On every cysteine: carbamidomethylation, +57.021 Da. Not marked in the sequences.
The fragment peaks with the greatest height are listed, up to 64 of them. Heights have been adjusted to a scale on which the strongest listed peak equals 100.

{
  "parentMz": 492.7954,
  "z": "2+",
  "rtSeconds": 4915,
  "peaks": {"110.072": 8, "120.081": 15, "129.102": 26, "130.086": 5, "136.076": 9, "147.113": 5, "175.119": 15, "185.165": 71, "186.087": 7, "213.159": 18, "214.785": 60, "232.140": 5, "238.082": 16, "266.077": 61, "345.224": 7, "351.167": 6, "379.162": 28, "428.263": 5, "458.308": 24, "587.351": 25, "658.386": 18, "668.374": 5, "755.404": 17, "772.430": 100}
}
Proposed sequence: VINAEILGR
Match confidence: 99%
Chemical formula: C43H77N13O13; Precursor mass error: -0.1 ppm; Backbone bonds with an ion: 7 of 8; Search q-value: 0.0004; Source protein: Endonuclease MutS2 (mutS2, B9LA77); Protein positions: 179-187; Precursor neutral mass: 983.576 Da; Stretches of unproven order: V1-I2
Fragment ions:
- 175.119: y1+
- 185.165: a2+
- 186.087: int(NA)
- 213.159: b2+
- 232.140: y2+
- 345.224: y3+
- 458.308: y4+
- 587.351: y5+
- 658.386: y6+
- 755.404: y7-NH3+
- 772.430: y7+

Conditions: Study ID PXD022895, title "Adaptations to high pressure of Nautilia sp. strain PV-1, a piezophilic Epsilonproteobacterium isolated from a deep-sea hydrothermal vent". Organism of origin: Nautilia sp. PV-1. Cells lysed in Laemmli buffer with sonication and urea, SDS-PAGE gel bands trypsin-digested, peptides desalted on a precolumn and separated on a 75 µm nano column; label-free spectral counting on Q Exactive HF with nanoelectrospray. The peptides result from digestion with trypsin. What were the spectra measured on? Q Exactive HF.